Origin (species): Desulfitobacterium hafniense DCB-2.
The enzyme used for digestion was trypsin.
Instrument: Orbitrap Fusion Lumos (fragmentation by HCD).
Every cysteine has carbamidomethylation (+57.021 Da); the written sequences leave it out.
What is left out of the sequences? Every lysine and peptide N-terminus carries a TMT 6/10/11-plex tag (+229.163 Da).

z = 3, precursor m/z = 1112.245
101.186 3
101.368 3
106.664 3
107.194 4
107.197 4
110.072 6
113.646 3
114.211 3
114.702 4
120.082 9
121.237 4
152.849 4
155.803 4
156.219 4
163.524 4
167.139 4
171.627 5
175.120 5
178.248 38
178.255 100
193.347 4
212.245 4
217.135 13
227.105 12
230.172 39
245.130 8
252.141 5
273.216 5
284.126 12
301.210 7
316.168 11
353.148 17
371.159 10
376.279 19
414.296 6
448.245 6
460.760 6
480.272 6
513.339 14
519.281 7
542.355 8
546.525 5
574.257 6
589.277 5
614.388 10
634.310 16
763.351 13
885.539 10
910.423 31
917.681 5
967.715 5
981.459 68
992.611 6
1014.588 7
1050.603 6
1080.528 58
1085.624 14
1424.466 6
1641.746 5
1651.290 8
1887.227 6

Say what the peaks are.
981.46 = b6, 1080.53 = b7, 230.17 = cleaved tag, 910.42 = b5, 376.28 = y1, 634.31 = b3, 1085.62 = y8, 513.34 = y2, 763.35 = b4, 284.13 = int PEG, 316.17 = int PFA, 371.16 = int PEGS, 885.54 = y6, 614.39 = y3, 120.08 = imm. F, 519.28 = b2, 1014.59 = y7, 448.25 = b1, 574.26 = int PFAEE, 110.07 = imm. H

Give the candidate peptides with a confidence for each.
W(diox)ADEFAVPEGSIPFAEELAEGTLTHK (confidence 90%)

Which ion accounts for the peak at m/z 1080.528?
The signal at m/z 1080.528 is annotated b7: the first 7 residues (WADEFAV), charge 1+.

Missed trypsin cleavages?
No, none.

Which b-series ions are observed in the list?
b1, b2, b3, b4, b5, b6 and b7.